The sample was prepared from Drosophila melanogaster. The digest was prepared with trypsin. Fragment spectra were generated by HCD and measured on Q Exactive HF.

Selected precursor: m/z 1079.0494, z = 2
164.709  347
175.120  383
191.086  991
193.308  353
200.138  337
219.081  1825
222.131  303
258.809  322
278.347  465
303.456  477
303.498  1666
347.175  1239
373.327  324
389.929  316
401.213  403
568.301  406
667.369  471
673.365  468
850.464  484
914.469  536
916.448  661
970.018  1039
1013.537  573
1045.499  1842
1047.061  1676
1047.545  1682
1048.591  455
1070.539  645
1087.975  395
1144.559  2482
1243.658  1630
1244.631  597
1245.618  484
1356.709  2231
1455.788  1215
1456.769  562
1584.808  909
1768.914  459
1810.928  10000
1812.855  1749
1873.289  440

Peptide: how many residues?
Number of residues: 19.

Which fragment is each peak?
175.120 [y1], 191.086 [a2], 200.138 [AK internal], 219.081 [b2], 347.175 [b3], 568.301 [PEEVL internal], 667.369 [PEEVLV internal], 673.365 [y6], 914.469 [b8], 916.448 [y8], 970.018 [y17++], 1013.537 [b9], 1045.499 [y9], 1070.539 [precursor-NH3++], 1144.559 [y10], 1356.709 [y12], 1455.788 [y13], 1584.808 [y14], 1810.928 [y16]

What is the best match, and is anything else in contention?
M[Oxidation]AKPEEVLVVENENGEVVR
Certainty: 99%
Could also be: none

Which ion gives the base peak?
m/z 1810.928 = y16; the last 16 residues (PEEVLVVENENGEVVR), charge 1+.